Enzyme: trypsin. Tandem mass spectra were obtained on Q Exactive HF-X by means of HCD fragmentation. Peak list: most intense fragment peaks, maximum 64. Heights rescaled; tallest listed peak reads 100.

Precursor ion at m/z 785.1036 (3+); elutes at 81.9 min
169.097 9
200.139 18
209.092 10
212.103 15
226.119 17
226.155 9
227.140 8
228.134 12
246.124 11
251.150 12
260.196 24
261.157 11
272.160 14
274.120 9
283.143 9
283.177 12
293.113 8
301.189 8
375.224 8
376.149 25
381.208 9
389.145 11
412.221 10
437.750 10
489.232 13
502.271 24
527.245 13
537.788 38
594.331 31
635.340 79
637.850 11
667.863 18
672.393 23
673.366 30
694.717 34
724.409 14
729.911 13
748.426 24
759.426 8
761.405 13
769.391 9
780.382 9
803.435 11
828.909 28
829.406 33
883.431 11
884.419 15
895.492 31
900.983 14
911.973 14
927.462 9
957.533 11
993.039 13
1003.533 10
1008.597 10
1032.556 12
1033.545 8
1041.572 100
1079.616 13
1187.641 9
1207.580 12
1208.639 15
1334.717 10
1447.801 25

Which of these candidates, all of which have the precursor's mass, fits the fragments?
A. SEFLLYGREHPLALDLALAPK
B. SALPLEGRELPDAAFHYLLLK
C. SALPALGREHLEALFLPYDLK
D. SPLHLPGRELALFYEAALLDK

The answer is C.

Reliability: 99%
Interpreted peaks: 260.196 -> y2, 272.160 -> b3, 375.224 -> y3, 376.149 -> internal PYD, 489.232 -> internal LPYD, 635.340 -> y5, 637.850 -> b12^2, 673.366 -> b13^2, 694.717 -> y18^3, 729.911 -> b14^2, 748.426 -> y6, 803.435 -> b15^2, 895.492 -> b9, 900.983 -> y15^2, 957.533 -> y16^2, 993.039 -> y17^2, 1032.556 -> b10, 1041.572 -> y18^2, 1079.616 -> y9, 1208.639 -> y10